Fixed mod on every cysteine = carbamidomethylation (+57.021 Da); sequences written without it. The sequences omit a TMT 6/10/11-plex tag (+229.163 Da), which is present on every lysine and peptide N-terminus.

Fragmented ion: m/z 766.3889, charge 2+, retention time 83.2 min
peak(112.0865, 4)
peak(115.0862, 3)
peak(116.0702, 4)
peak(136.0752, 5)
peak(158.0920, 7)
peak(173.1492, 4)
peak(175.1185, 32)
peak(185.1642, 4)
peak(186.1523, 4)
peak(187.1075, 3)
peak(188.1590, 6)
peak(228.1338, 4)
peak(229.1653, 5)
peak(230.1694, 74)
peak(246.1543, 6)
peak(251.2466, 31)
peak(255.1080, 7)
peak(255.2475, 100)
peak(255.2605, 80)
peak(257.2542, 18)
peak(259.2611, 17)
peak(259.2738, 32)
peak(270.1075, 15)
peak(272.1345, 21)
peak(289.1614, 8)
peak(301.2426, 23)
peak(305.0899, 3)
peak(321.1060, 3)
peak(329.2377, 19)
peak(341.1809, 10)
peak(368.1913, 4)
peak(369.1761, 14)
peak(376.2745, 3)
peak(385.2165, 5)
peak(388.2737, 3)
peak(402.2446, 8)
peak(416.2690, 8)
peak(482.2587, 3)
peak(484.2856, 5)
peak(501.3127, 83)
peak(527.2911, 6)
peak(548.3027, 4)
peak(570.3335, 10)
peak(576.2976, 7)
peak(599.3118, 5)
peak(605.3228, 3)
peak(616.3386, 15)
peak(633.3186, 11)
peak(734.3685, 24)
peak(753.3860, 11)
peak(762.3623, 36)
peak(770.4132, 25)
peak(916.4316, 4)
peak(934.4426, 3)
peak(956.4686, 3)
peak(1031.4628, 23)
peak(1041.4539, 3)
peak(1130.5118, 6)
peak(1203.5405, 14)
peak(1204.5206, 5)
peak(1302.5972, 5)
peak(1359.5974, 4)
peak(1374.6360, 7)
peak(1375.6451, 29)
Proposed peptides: {"VSCGEPGN[Deamidated]VINR": "99%"}
Matched intensity: 55%; Source protein: Uncharacterized protein (MGAL_10B069471, A0A8B6C1E0); Location: 48-59; Taxon: Mytilus galloprovincialis
Identified fragments:
peak(112.0865, 4) <imm R-NH3>
peak(115.0862, 3) <?>
peak(116.0702, 4) <?>
peak(136.0752, 5) <?>
peak(158.0920, 7) <y1-NH3>
peak(173.1492, 4) <?>
peak(175.1185, 32) <y1>
peak(185.1642, 4) <?>
peak(186.1523, 4) <?>
peak(187.1075, 3) <?>
peak(188.1590, 6) <?>
peak(228.1338, 4) <?>
peak(229.1653, 5) <?>
peak(230.1694, 74) <tag ion>
peak(246.1543, 6) <?>
peak(251.2466, 31) <?>
peak(255.1080, 7) <?>
peak(255.2475, 100) <?>
peak(255.2605, 80) <?>
peak(257.2542, 18) <?>
peak(259.2611, 17) <?>
peak(259.2738, 32) <?>
peak(270.1075, 15) <int PGN[Deamidated]>
peak(272.1345, 21) <y2-NH3>
peak(289.1614, 8) <y2>
peak(301.2426, 23) <a1>
peak(305.0899, 3) <int SCG>
peak(321.1060, 3) <?>
peak(329.2377, 19) <b1>
peak(341.1809, 10) <?>
peak(368.1913, 4) <?>
peak(369.1761, 14) <int PGN[Deamidated]V>
peak(376.2745, 3) <?>
peak(385.2165, 5) <y3-NH3>
peak(388.2737, 3) <a2>
peak(402.2446, 8) <y3>
peak(416.2690, 8) <b2>
peak(482.2587, 3) <int PGN[Deamidated]VI>
peak(484.2856, 5) <y4-NH3>
peak(501.3127, 83) <y4>
peak(527.2911, 6) <?>
peak(548.3027, 4) <a3>
peak(570.3335, 10) <?>
peak(576.2976, 7) <b3>
peak(599.3118, 5) <y5-NH3>
peak(605.3228, 3) <a4>
peak(616.3386, 15) <y5>
peak(633.3186, 11) <b4>
peak(734.3685, 24) <a5>
peak(753.3860, 11) <y7-NH3>
peak(762.3623, 36) <b5>
peak(770.4132, 25) <y7>
peak(916.4316, 4) <b7>
peak(934.4426, 3) <?>
peak(956.4686, 3) <y9>
peak(1031.4628, 23) <b8>
peak(1041.4539, 3) <?>
peak(1130.5118, 6) <?>
peak(1203.5405, 14) <y11>
peak(1204.5206, 5) <?>
peak(1302.5972, 5) <?>
peak(1359.5974, 4) <?>
peak(1374.6360, 7) <?>
peak(1375.6451, 29) <?>

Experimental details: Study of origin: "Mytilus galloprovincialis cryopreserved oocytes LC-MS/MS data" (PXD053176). The sample was sourced from Mytilus galloprovincialis. Sample details: material: oocytes; multiplexed conditions: seawater control, DMSO 1.5 M, ethylene glycol 1.5 M, each cryoprotectant with flash freezing or monitored slow freezing; fraction: 1. Proteolysis: trypsin. The instrument in this experiment was LTQ Orbitrap Elite.